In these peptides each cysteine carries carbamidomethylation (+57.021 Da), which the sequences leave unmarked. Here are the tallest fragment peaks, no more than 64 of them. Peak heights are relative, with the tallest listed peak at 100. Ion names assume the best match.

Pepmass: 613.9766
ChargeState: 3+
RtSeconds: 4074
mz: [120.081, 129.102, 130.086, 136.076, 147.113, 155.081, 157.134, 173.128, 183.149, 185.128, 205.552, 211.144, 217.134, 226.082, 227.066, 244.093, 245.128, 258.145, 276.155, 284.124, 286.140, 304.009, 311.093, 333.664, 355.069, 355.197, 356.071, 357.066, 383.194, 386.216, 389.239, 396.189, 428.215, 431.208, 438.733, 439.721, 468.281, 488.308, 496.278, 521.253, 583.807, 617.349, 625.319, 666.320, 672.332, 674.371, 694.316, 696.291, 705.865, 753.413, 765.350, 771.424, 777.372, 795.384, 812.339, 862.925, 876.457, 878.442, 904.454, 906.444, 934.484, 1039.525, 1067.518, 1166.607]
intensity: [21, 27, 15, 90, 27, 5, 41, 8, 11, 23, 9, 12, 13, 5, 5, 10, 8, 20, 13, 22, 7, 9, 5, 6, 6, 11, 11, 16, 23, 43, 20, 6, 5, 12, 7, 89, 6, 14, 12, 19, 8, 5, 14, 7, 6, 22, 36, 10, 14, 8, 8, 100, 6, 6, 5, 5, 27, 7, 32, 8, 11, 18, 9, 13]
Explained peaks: y1 +K = 147.113; y2 +E = 276.155; y3 +L = 389.239; y4 +V = 488.308; y5 +E = 617.349; y6 +G = 674.371; y7 +P = 771.424; y7 2+ = 386.216; y8 +Y = 934.484; b2 +LA = 185.128; b6 = 696.291; y1-H2O = 129.102; y1-NH3 = 130.086; y2-H2O = 258.145; y7-H2O = 753.413; a2 = 157.134; internal PG = 155.081; internal PL-CO = 183.149; internal PL = 211.144; internal PF-CO = 217.134; internal PF = 245.128; internal PGE = 284.124; internal GEV = 286.140; internal PGEV = 383.194; internal PGEVL = 496.278; internal PGEVLE = 625.319; immonium F = 120.081; immonium Y = 136.076
Sequence: LAQDPFPLYPGEVLEK with an aluminium ion in place of three protons (+23.958 Da); the site is not settled
Probability correct: 0.90
Source protein: Major vault protein (MVP, Q14764)

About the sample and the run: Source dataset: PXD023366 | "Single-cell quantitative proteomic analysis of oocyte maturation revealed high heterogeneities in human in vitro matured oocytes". Sample origin: Homo sapiens. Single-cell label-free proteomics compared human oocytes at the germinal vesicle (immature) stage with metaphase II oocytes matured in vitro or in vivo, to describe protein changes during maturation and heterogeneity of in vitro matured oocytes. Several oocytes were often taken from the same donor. Sample conditions: material: oocyte (single cell); time: metaphase II; treatment: in vitro maturation. Proteins were digested with trypsin. Fragment spectra were generated by HCD and measured on Q Exactive HF.